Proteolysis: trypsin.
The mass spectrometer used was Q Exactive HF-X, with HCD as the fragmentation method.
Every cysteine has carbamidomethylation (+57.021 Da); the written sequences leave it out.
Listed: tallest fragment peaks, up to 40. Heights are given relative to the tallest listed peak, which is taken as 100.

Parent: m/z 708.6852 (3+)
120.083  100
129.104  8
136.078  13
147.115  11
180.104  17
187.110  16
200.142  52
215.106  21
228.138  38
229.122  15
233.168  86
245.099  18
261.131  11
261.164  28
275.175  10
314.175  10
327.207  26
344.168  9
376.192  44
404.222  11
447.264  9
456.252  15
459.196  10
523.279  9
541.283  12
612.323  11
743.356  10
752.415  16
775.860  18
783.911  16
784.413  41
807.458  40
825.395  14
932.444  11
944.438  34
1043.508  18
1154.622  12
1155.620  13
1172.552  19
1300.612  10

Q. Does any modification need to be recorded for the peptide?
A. None to report.

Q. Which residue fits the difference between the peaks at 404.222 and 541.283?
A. Measured gap 137.061 versus residue mass 137.059: a match to histidine (H).

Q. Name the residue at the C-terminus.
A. Lysine, K.

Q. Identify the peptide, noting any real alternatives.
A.
  FLDVVSYQEVSNMAHEGAK - 0.99

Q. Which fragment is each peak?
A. 120.083 immonium F; 129.104 y1-18; 136.078 immonium Y; 147.115 y1; 187.110 int(VS); 200.142 y2-18; 215.106 int(DV); 229.122 int(LD); 233.168 a2; 261.164 b2; 275.175 y3; 314.175 int(DVV); 376.192 b3; 404.222 y4; 541.283 y5; 612.323 y6; 743.356 y7; 775.860 y14^2; 825.395 y15^2; 932.444 y17^2; 944.438 y9; 1043.508 y10; 1172.552 y11; 1300.612 y12